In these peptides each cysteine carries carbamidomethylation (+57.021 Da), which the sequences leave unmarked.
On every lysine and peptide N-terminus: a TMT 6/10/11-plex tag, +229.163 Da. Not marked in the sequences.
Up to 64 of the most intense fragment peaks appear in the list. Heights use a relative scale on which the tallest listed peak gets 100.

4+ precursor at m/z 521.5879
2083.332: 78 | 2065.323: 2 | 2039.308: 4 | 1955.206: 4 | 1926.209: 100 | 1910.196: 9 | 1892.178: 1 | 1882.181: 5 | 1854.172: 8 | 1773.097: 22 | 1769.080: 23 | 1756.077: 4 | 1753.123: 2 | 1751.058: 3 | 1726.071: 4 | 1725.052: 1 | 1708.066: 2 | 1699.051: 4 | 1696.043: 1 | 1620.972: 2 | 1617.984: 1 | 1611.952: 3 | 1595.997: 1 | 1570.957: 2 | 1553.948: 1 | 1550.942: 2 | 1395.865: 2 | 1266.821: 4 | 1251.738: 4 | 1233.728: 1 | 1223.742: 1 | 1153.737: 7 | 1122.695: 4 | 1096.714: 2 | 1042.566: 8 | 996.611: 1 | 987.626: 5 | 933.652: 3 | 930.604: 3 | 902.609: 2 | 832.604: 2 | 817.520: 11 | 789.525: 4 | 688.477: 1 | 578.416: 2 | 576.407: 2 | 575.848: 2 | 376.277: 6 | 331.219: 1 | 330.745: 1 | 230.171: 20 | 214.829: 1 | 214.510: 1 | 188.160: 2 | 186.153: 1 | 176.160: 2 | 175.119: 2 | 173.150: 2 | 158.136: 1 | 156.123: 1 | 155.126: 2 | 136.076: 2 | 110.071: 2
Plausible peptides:
#1 TKELGYTVKK (99%)
Mass error: +0.0 ppm; Matched intensity: 40%; Bond coverage: 8 of 9; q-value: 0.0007; Measured neutral mass: 2082.322 Da
Labelled peaks:
2083.332: 78 precursor | 2065.323: 2 none | 2039.308: 4 none | 1955.206: 4 none | 1926.209: 100 none | 1910.196: 9 none | 1892.178: 1 none | 1882.181: 5 none | 1854.172: 8 none | 1773.097: 22 none | 1769.080: 23 none | 1756.077: 4 none | 1753.123: 2 y9 | 1751.058: 3 none | 1726.071: 4 none | 1725.052: 1 none | 1708.066: 2 b9 | 1699.051: 4 none | 1696.043: 1 none | 1620.972: 2 none | 1617.984: 1 none | 1611.952: 3 none | 1595.997: 1 none | 1570.957: 2 none | 1553.948: 1 none | 1550.942: 2 none | 1395.865: 2 y8 | 1266.821: 4 y7 | 1251.738: 4 b7 | 1233.728: 1 b7-H2O | 1223.742: 1 a7 | 1153.737: 7 y6 | 1122.695: 4 none | 1096.714: 2 y5 | 1042.566: 8 none | 996.611: 1 none | 987.626: 5 b5 | 933.652: 3 y4 | 930.604: 3 b4 | 902.609: 2 a4 | 832.604: 2 y3 | 817.520: 11 b3 | 789.525: 4 a3 | 688.477: 1 b2 | 578.416: 2 none | 576.407: 2 none | 575.848: 2 b6^2 | 376.277: 6 y1 | 331.219: 1 b1 | 330.745: 1 none | 230.171: 20 whole tag | 214.829: 1 none | 214.510: 1 none | 188.160: 2 none | 186.153: 1 none | 176.160: 2 none | 175.119: 2 none | 173.150: 2 none | 158.136: 1 none | 156.123: 1 none | 155.126: 2 none | 136.076: 2 imm Y | 110.071: 2 none

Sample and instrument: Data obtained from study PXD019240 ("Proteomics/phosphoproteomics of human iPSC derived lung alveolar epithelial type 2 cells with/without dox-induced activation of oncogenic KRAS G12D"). The sample comes from Homo sapiens. Sample conditions: strain: iPSC line with NKX2-1 GFP and SFTPC tdTomato reporters; material: iPSC-derived alveolar epithelial type 2 cells; genotype: doxycycline-inducible KRAS G12D in AAVS1; extract: whole proteome; tmt mix: doxycycline vs vehicle. Enzyme: trypsin. Spectrometer: Q Exactive HF-X. Peaks come from MaxQuant's processed lists, in which most multiply charged fragments are given as 1+.